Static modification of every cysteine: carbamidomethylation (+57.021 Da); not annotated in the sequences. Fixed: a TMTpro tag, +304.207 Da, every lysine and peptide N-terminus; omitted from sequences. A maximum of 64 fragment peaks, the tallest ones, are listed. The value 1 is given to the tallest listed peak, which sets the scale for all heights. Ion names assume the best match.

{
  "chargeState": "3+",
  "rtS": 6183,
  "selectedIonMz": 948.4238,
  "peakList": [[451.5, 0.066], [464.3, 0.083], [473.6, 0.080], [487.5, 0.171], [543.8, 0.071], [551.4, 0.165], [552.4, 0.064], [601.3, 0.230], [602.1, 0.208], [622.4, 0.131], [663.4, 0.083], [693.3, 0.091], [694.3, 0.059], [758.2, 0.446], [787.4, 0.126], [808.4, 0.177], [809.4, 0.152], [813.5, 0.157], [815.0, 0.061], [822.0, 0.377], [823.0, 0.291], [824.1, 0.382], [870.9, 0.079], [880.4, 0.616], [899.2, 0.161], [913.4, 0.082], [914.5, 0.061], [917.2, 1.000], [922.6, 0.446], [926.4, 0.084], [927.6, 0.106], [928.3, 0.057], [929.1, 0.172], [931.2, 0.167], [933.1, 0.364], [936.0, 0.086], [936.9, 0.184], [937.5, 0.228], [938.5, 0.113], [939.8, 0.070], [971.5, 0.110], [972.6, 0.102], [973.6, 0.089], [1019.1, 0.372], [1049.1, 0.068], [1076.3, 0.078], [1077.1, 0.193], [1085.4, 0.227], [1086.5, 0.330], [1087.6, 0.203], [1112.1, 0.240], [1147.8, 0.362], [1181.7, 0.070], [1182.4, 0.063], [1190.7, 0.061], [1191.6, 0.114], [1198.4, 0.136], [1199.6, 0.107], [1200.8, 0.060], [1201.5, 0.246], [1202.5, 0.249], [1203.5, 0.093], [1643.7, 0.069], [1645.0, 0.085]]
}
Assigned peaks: 464.3 y4, 551.4 y5 +S, 622.4 y6 +A, 693.3 y7 +A, 808.4 y8 +D, 971.5 y9 +Y, 1085.4 y10 +N, 1198.4 y11 +L, 822.0 y15++, 936.0 y17++ +ID, 787.4 b4, 487.5 b5++ +W, 601.3 b7++ +ID, 758.2 b10++ +PTD, 936.9 b13++ +MLN, 1076.3 b15++ +YD, 1190.7 b18++ +AAS, 1086.5 b6 or y19++, 1201.5 b7 or y21++, 552.4 y5 M+1
What it could be:
#1 HDDDWIDPTDMLNYDAASGTMR - 99%
Modified residues: only the fixed ones; Calculated monoisotopic mass: 2842.2499 Da; Precursor error: -0.1 ppm; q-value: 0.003; Protein match: Chloride channel CLIC-like protein 1 (CLCC1, Q96S66); Species: Homo sapiens; Observed mass: 2842.250 Da; Specificity: one end was not made by the enzyme

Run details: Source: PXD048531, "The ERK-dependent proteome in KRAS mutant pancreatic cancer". Material from Homo sapiens was analysed. Sample conditions: material: cultured cells; health: pancreatic ductal adenocarcinoma (KRAS mutant); extract: total peptides (global proteome); multiplexed conditions: SCH772984 1 uM vs vehicle (DMSO), 1 h and 24 h; fraction: 8. Cleaved with trypsin. MS instrument: Orbitrap Fusion Lumos | fragmentation: CID. Fragment masses are of low resolution, good to about 0.5 m/z.